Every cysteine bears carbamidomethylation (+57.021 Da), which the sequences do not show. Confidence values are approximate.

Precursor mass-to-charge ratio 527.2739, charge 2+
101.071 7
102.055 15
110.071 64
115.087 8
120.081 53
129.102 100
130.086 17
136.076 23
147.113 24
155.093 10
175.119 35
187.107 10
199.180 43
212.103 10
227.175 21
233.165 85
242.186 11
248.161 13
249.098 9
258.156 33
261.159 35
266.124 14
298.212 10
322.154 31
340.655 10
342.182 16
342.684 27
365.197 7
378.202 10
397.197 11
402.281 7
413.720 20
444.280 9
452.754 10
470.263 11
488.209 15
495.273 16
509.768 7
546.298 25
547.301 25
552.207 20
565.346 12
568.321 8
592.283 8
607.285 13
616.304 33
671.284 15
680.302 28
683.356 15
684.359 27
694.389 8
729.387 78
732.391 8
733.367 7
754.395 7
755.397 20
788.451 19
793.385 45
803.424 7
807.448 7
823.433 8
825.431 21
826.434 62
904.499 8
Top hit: FILKDDM[+15.9949]R
Chance of being right: 0.99
PTMs: oxidation on M7; Formula: C46H76N12O14S; Calculated monoisotopic mass: 1052.5325 Da; Explained intensity: 39%; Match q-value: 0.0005; Protein: Trans-2,3-enoyl-CoA reductase-like (TECRL, Q5HYJ1); Residues: 24-31; Species: Homo sapiens; Stretches of unproven order: F1-I2
Interpreted peaks:
* 175.119 = y1 +R
* 322.154 = y2 +M[+15.9949]
* 552.207 = y4 +DD
* 680.302 = y5 +K
* 340.655 = y5 2+
* 793.385 = y6 +L
* 397.197 = y6 2+
* 261.159 = b2 +FI
* 732.391 = b6
* 258.156 = y2-CH4SO
* 488.209 = y4-CH4SO
* 616.304 = y5-CH4SO
* 729.387 = y6-CH4SO
* 365.197 = y6-CH4SO 2+
* 233.165 = a2
* 495.273 = precursor-CH4SO 2+
* 120.081 = immonium F

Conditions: Origin (species): Homo sapiens. Conditions of this sample: material: right atrium biopsy; clinical group: mitral valve regurgitation; fraction: 3. Digested with trypsin. Tandem mass spectra were obtained on Q Exactive by means of HCD fragmentation.